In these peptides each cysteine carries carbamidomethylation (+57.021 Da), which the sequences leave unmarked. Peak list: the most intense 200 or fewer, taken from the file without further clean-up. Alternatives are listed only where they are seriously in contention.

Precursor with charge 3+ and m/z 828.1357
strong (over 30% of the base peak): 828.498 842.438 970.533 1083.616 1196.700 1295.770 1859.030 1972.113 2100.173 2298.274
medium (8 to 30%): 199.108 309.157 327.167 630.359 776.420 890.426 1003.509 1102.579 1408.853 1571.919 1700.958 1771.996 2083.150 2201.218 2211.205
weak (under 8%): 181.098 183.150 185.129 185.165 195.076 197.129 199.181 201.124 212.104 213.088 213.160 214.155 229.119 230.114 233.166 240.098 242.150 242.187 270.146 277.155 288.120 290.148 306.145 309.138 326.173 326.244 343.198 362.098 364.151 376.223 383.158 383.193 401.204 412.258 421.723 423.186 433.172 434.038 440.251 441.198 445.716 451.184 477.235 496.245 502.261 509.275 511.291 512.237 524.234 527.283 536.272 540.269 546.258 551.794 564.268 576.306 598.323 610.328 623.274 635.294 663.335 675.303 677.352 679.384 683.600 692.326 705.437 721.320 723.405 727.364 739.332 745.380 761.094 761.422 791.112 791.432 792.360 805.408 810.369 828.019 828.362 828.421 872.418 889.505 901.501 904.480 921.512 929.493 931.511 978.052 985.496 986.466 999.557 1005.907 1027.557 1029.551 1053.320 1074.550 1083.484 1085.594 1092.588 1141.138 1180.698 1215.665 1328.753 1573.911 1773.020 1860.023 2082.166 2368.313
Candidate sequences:
  LAPTQLSAEYLVILKPDLNIDR | confident, 99%
Mods: none
Formula: C113H188N28O34
Calculated mass: 2481.3843 Da
Mass error: +0.4 ppm
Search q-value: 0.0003
Taxon: Saccharomyces cerevisiae
Neutral mass: 2481.385 Da
Peaks accounted for: 181.098 int PT-H2O | 185.129 b2 | 185.165 int LV-CO | 199.108 int PT | 201.124 int LS | 212.104 int TQ-H2O | 213.088 int PD | 213.160 int LV | 214.155 int QL-CO | 229.119 int DL | 230.114 int TQ | 242.150 int QL | 242.187 int LK | 270.146 int APT | 277.155 int YL | 288.120 int SAE | 290.148 y2 | 309.157 int PTQ-H2O | 326.173 int PDL | 326.244 int LVI | 327.167 int PTQ | 343.198 int TQL | 364.151 int AEY | 376.223 int YLV | 401.204 int LSAE | 421.723 y7(2+) | 440.251 int PTQL | 451.184 int SAEY | 477.235 int AEYL | 511.291 b5 | 527.283 int PTQLS | 598.323 int PTQLSA | 630.359 y5 | 745.380 y6 | 842.438 y7 | 921.512 y16-NH3(2+) | 970.533 y8 | 978.052 y17-NH3(2+) | 1074.550 b10 | 1083.616 y9 | 1196.700 y10 | 1295.770 y11 | 1408.853 y12 | 1571.919 y13 | 1700.958 y14 | 1771.996 y15 | 1859.030 y16 | 1860.023 y16 13C | 1972.113 y17 | 2082.166 y18-H2O | 2083.150 y18-NH3 | 2100.173 y18 | 2201.218 y19 | 2298.274 y20

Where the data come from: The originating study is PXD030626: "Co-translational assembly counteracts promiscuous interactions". The sample material stems from Saccharomyces cerevisiae. Sample conditions: material: affinity pull-down eluate. Cleavage enzyme: trypsin. The mass spectrometer was Orbitrap Fusion Lumos. Multiply charged fragments may be listed at their singly charged m/z, since the data were charge-deconvoluted.